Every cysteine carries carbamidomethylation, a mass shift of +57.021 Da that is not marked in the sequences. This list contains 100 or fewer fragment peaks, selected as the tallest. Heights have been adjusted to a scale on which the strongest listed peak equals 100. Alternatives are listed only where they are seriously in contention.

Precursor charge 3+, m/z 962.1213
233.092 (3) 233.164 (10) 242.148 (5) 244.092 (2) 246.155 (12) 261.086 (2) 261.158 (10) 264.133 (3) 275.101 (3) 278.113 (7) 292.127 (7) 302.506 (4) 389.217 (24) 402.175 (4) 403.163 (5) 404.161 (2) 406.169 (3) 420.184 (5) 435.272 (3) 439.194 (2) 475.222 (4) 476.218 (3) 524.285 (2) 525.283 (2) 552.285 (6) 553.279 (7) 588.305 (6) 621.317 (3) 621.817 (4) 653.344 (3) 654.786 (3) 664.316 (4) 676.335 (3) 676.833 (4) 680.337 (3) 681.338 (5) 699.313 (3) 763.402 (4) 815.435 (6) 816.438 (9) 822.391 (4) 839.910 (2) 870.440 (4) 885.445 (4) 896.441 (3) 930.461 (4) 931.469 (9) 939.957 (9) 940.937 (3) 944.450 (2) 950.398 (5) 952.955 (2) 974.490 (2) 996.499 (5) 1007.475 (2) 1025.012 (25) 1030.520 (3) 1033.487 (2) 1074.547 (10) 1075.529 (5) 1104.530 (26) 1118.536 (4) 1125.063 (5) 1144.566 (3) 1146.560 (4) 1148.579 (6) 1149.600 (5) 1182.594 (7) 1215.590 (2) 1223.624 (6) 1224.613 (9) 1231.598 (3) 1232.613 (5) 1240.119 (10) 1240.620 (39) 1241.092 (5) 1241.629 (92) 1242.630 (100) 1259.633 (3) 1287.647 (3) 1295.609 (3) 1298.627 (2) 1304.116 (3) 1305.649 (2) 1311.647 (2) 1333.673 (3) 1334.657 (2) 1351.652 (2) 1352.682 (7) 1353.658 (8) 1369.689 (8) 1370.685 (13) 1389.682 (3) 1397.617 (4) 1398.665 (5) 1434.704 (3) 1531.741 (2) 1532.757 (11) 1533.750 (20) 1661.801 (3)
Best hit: YNQDDTVGLSLDETTKPEDVNDLFR
Certainty: confident
Competing matches: none close
Precursor error: +0.4 ppm | Intensity explained: 19% | Cleavages seen: 17 of 24 | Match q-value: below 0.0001 | Source protein: Glycine cleavage system P protein (A0A7M7QBA4) | Position in protein: 446-470 | Species: Nasonia vitripennis | Precursor neutral mass: 2883.342 Da | Residues the ladder does not order: Y1-N2, D12-E13, E18-D19, V20-D22, L23-R25
Fragment matches: 261.086 is b2-NH3, 278.113 is b2, 406.169 is b3, 435.272 is y3, 763.402 is y6, 839.910 is y14++, 896.441 is y15++, 939.957 is y16++, 996.499 is y17++, 1007.475 is y8, 1025.012 is y18++, 1074.547 is y19++, 1104.530 is y9, 1125.063 is y20++, 1182.594 is y21++, 1215.590 is y10-NH3, 1231.598 is y22-NH3++, 1232.613 is y10, 1240.119 is y22++, 1295.609 is y23-NH3++, 1304.116 is y23++, 1333.673 is y11, 1434.704 is y12

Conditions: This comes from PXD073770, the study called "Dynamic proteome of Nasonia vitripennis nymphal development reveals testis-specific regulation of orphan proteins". This one is from Nasonia vitripennis. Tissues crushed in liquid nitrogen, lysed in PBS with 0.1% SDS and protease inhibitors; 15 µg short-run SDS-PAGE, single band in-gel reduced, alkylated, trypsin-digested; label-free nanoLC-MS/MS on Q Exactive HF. The protease here was trypsin. Instrument: Q Exactive HF.